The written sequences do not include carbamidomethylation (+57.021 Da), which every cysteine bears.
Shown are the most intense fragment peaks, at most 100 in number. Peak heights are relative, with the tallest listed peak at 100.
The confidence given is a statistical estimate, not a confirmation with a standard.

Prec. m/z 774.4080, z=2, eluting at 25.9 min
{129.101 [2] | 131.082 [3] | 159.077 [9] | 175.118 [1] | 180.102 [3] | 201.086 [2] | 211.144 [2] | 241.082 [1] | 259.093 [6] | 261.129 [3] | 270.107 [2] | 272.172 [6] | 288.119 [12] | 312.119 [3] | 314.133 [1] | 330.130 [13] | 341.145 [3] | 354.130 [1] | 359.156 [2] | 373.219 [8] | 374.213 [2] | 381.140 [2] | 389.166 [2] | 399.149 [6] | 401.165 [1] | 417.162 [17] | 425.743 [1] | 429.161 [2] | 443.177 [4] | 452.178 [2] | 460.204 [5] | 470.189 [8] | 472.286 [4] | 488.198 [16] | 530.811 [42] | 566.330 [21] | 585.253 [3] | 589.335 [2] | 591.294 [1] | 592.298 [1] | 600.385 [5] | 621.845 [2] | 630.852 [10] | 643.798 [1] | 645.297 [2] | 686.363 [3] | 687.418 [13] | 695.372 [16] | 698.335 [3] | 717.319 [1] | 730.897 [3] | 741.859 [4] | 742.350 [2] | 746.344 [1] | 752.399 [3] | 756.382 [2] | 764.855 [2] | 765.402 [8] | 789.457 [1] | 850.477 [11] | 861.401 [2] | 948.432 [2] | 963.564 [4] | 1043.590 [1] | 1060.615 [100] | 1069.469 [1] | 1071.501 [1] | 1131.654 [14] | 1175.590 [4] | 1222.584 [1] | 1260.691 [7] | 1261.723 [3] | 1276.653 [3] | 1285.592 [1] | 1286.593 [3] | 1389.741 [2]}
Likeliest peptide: SAEEAPLYSKVTPR
Estimated probability: 0.99
Modifications: none
Molecular formula: C68H110N18O23
Precursor error: +1.5 ppm
Explained intensity: 87%
Measured neutral mass: 1546.801 Da
Identified fragments: a2 at 131.082; b2 at 159.077; y1 at 175.118; AE internal at 201.086; PL internal at 211.144; EE-H2O internal at 241.082; EE internal at 259.093; b3-H2O at 270.107; y2 at 272.172; b3 at 288.119; AEE-H2O internal at 312.119; AEE internal at 330.130; y3 at 373.219; a4 at 389.166; b4-H2O at 399.149; AEEA internal at 401.165; b4 at 417.162; y7^2+ at 425.743; a5 at 460.204; b5-H2O at 470.189; y4 at 472.286; b5 at 488.198; y9^2+ at 530.811; y10^2+ at 566.330; b6 at 585.253; PLYSK internal at 589.335; y5 at 600.385; y11-H2O^2+ at 621.845; y11^2+ at 630.852; y12-H2O^2+ at 686.363; y6 at 687.418; y12^2+ at 695.372; b7 at 698.335; y13^2+ at 730.897; prec-H2O^2+ at 765.402; y7 at 850.477; b8 at 861.401; b9 at 948.432; y8 at 963.564; y9-NH3 at 1043.590; y9 at 1060.615; y10 at 1131.654; b11 at 1175.590; y11 at 1260.691; b12 at 1276.653; y12 at 1389.741

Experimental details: Experimental condition: run type: standard. Fragmented using HCD. Sample: chemically synthesised peptides.